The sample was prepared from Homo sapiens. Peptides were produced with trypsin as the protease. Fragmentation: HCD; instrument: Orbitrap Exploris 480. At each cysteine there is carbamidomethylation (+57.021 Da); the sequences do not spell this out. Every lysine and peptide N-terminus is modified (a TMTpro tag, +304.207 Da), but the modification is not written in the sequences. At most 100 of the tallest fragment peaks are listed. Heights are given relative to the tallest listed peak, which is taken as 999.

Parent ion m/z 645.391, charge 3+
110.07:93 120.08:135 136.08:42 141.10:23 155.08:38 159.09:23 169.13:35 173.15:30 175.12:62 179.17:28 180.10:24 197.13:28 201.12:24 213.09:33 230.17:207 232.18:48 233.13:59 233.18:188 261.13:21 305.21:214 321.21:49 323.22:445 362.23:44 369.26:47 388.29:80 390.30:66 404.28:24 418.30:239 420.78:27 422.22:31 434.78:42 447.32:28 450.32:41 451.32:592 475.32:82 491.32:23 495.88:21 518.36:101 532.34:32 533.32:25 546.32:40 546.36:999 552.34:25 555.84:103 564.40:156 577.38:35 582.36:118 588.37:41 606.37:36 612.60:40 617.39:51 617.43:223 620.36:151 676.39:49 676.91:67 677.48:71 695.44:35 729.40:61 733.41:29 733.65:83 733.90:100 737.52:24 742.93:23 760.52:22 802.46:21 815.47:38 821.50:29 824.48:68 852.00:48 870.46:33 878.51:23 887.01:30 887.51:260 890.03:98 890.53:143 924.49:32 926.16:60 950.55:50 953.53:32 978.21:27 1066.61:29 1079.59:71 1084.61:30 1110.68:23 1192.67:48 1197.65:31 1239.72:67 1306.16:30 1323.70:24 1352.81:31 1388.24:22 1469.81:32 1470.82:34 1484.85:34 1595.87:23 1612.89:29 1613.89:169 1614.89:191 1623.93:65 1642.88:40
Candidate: KMLEEIMK
Assignment confidence: very strong, 99%
Close rivals: none found
Modifications: only the fixed ones
Formula: C68[13C]21H155N13[15N]6O22S2
Monoisotopic mass: 1933.1562 Da
Share of listed intensity explained: 21%
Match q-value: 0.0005
Protein match: Fibrinogen gamma chain (FGG, P02679)
Residues: 114-121
Measured neutral mass: 1933.151 Da
Identified fragments: 451.32 = y1+, 305.21 = intact tag, 620.36 = b5++, 582.36 = y2+, 555.84 = b4++, 824.48 = y4+, 1239.72 = b5+, 676.91 = b6++, 369.26 = b1++, 434.78 = b2++, 695.44 = y3+, 953.53 = y5+, 1352.81 = b6+, 1197.65 = y7+, 1066.61 = y6+, 737.52 = b1+, 491.32 = b3++, 1110.68 = b4+